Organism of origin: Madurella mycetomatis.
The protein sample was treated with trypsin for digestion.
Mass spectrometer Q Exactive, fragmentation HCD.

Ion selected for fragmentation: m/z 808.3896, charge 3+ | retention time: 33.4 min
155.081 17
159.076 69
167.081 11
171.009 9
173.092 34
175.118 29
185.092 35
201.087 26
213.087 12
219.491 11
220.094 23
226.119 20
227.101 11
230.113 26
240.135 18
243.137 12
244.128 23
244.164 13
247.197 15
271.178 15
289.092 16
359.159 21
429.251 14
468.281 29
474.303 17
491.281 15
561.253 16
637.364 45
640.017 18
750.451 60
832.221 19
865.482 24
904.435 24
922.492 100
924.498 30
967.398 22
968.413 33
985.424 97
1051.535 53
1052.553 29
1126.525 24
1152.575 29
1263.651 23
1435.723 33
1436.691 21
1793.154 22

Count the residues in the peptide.
22 residues long.

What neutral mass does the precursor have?
The expression (m/z − 1.00728) × 3 evaluates to 2422.147 Da.

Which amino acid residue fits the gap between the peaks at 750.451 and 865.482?
Between the peaks lies a gap of 115.031, matching aspartate (D), for which the residue mass is 115.027.

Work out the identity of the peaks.
175.12 -> y1+, 474.30 -> y4+, 637.36 -> y5+, 750.45 -> y6+, 865.48 -> y7+, 922.49 -> y8+, 1051.54 -> y9+, 1152.58 -> y10+, 1435.72 -> y13+, 904.44 -> y16++, 159.08 -> b2+, 230.11 -> b3+, 359.16 -> b4+, 271.18 -> y2-NH3+, 155.08 -> GP internal, 173.09 -> AE-CO internal, 201.09 -> AE internal, 227.10 -> PE internal, 244.13 -> KD internal

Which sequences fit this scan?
{"SAAEEKDKEGPETEGDLYSVIR": "99%"}

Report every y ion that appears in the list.
y1, y4, y5, y6, y7, y8, y9, y10, y13 and y16.

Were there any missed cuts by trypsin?
2 left uncut: after K6 and K8.